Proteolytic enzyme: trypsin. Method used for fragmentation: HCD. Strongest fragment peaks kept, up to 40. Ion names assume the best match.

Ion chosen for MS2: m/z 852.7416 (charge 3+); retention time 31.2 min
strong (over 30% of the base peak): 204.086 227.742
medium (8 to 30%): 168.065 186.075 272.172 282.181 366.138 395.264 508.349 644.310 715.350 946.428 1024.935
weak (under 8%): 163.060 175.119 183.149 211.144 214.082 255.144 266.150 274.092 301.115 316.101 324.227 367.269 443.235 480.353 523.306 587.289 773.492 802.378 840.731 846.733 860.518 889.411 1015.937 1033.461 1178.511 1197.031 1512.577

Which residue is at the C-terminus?
Arginine, R.

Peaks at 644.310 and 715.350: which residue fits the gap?
The observed gap, 71.040, agrees with the residue mass of alanine (A), 71.037.

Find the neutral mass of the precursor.
Mass (neutral) 2555.203 Da, computed as (m/z − 1.00728) × 3.

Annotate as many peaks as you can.
y1 175.119
y2 272.172
y4 443.235
y6 587.289
y7 644.310
y8 715.350
y9 802.378
y10 889.411
y11 946.428
y12 1033.461
y23²⁺ 1024.935
b2 211.144
b3 324.227
b4 395.264
b5 508.349
b8 773.492
b9 860.518
y2-NH3 255.144
y23-H2O²⁺ 1015.937
a2 183.149
a4 367.269
a5 480.353
prec-H2O³⁺ 846.733
internal PPA 266.150
internal PLA 282.181

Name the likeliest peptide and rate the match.
  LPLALPPASQGC(+57.02)SSGSSGSSAGGSGNPR, probability 0.99